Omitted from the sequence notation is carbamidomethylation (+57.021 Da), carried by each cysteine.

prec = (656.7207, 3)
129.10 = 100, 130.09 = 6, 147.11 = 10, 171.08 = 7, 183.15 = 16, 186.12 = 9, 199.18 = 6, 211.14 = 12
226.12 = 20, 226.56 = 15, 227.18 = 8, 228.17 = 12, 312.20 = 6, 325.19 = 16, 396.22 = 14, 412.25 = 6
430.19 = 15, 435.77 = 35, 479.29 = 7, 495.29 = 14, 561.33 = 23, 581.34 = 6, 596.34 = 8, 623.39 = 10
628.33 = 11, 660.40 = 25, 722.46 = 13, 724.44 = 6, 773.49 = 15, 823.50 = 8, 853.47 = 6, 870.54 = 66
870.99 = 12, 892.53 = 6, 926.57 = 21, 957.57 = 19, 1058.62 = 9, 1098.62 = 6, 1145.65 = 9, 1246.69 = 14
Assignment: KVPQVAVTSTSPLVTQGKK (confidence 0.99)
Mods: none
Formula: C87H154N24O27
Mass error: -0.6 ppm
Bond coverage: 11 of 18
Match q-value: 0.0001
Order taken from the database: K1-V2, P3-A6, T15-K18
Assigned peaks:
129.10 = 100 (y1-H2O), 130.09 = 6 (y1-NH3), 147.11 = 10 (y1), 171.08 = 7 (?), 183.15 = 16 (?), 186.12 = 9 (internal GK), 199.18 = 6 (?), 211.14 = 12 (b2-NH3)
226.12 = 20 (internal PQ), 226.56 = 15 (?), 227.18 = 8 (?), 228.17 = 12 (b2), 312.20 = 6 (b6++), 325.19 = 16 (internal VPQ), 396.22 = 14 (internal PQVA), 412.25 = 6 (b8++)
430.19 = 15 (?), 435.77 = 35 (y8++), 479.29 = 7 (y9++), 495.29 = 14 (internal PQVAV), 561.33 = 23 (y5), 581.34 = 6 (?), 596.34 = 8 (internal PQVAVT), 623.39 = 10 (b6)
628.33 = 11 (?), 660.40 = 25 (y6), 722.46 = 13 (b7), 724.44 = 6 (?), 773.49 = 15 (y7), 823.50 = 8 (b8), 853.47 = 6 (?), 870.54 = 66 (y8)
870.99 = 12 (y17++), 892.53 = 6 (b9-H2O), 926.57 = 21 (?), 957.57 = 19 (y9), 1058.62 = 9 (y10), 1098.62 = 6 (b11), 1145.65 = 9 (y11), 1246.69 = 14 (y12)

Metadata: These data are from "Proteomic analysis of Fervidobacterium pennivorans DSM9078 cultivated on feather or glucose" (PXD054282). Species: Fervidobacterium pennivorans DSM 9078. Conditions of this sample: strain: DSM 9078; genome: CP003260. Proteolysis was carried out with trypsin. What were the spectra measured on? Orbitrap Exploris 480.